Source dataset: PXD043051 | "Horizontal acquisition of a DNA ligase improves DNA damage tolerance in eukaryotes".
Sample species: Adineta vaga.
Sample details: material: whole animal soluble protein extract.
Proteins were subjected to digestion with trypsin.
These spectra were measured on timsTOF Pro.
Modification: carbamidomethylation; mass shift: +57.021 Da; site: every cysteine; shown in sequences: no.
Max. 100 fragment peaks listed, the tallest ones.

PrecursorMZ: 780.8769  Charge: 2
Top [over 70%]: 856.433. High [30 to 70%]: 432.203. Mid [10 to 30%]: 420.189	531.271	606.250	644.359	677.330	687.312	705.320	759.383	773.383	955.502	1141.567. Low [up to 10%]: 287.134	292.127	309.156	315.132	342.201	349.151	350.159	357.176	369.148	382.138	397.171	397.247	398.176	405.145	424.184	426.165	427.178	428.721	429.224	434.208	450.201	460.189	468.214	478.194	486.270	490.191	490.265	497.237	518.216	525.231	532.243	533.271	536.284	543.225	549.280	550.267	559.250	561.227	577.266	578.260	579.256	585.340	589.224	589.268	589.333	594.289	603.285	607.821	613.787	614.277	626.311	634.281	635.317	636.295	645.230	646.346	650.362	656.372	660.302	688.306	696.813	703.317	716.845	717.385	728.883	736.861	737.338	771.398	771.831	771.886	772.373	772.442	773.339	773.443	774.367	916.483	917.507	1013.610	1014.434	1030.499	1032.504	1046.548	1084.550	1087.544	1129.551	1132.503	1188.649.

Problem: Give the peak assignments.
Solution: b3 292.127 | internal-QGE 315.132 | internal-GYQ 349.151 | b4 420.189 | y7++ 428.721 | y7++ 13C 429.224 | y3 432.203 | internal-YQGE 478.194 | y4 531.271 | a6 578.260 | b6-NH3 589.224 | b6 606.250 | y11-H2O++ 626.311 | y11++ 635.317 | y5 644.359 | a7 677.330 | b7-H2O 687.312 | b7 705.320 | y12++ 716.845 | y6 759.383 | y7 856.433 | y8 955.502 | y9 1084.550 | b11 1129.551 | y10 1141.567

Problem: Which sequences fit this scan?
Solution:
- AGYQGEVPDLVPCR (99%)

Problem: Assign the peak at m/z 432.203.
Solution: m/z 432.203: y3, the last 3 residues (PCR), charge 1+.